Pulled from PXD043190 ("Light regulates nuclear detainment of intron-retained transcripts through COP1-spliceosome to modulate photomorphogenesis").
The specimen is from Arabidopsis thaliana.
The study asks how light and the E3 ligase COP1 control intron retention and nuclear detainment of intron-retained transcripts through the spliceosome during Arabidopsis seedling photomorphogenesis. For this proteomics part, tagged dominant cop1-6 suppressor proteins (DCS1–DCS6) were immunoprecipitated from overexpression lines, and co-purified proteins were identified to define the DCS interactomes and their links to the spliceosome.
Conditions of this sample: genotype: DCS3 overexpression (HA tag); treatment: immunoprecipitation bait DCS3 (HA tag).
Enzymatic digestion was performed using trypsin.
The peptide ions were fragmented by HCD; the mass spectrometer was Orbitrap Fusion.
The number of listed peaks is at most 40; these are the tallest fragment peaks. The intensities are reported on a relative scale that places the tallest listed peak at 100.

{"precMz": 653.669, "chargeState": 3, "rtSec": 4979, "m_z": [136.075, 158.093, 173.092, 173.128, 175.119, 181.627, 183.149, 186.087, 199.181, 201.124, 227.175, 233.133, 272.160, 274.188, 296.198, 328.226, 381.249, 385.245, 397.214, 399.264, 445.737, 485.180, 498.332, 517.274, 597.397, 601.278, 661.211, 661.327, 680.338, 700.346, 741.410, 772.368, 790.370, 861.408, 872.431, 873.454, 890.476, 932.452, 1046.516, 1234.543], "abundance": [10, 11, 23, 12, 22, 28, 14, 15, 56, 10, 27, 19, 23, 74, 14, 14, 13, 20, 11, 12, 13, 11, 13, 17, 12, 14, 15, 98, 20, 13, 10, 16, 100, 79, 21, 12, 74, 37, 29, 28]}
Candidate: ILTAVVQGMNAAEGNTDVR
Match confidence: 99%
Elemental formula: C81H139N25O29S; Calculated monoisotopic mass: 1957.9891 Da; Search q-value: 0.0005; Protein: Importin subunit beta-1 (KPNB1, Q9FJD4); Protein positions: 175-193
Identified fragments: 175.119 = y1 | 274.188 = y2 | 661.327 = y6 | 790.370 = y7 | 861.408 = y8 | 932.452 = y9 | 1234.543 = y12 | 227.175 = b2 | 328.226 = b3 | 399.264 = b4 | 498.332 = b5 | 597.397 = b6 | 158.093 = y1-NH3 | 772.368 = y7-H2O | 381.249 = b4-H2O | 199.181 = a2 | 173.092 = internal TA | 186.087 = internal QG | 272.160 = internal TAV | 385.245 = internal LTAV